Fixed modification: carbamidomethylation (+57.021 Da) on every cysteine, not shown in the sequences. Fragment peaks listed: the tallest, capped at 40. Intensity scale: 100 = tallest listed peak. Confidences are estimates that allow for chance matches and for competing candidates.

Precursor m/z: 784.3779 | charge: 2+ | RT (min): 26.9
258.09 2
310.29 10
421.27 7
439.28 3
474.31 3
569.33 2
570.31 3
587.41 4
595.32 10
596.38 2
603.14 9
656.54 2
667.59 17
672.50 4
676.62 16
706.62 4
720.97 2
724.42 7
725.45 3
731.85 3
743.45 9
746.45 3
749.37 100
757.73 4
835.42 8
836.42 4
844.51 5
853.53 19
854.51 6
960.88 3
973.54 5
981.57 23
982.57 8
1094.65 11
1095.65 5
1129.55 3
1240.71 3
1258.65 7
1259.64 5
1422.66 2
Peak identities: {"981.57": "y8", "853.53": "y7", "667.59": "y11-18^2", "676.62": "y11^2", "1094.65": "y9", "595.32": "y5", "310.29": "y2", "603.14": "y10-18^2", "982.57": "y8 isotope", "835.42": "y7-18", "1258.65": "b11", "421.27": "y3-18", "724.42": "y6", "854.51": "y7 isotope", "1259.64": "b11 isotope", "1095.65": "y9 isotope", "844.51": "b7", "973.54": "b8", "587.41": "b5", "1129.55": "b10", "725.45": "y6 isotope", "474.31": "b4", "1240.71": "b11-18", "439.28": "y3", "570.31": "b5-17", "596.38": "y5 isotope", "569.33": "b5-18"}
Candidates, best first:
1) SEEQLKEEGVEYK, very high
Modifications: none
Matched intensity: 59%
Backbone bonds with an ion: 8 of 12
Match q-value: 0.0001
Observed mass: 1566.741 Da
Stretches of unproven order: S1-E2, E3-Q4, G9-V10, Y12-K13

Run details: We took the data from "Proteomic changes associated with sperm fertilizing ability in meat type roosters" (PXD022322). Species of origin: Gallus gallus. Proteolysis was carried out with trypsin. Measured on LTQ Orbitrap Velos. Fragment tolerance: 0.5 m/z.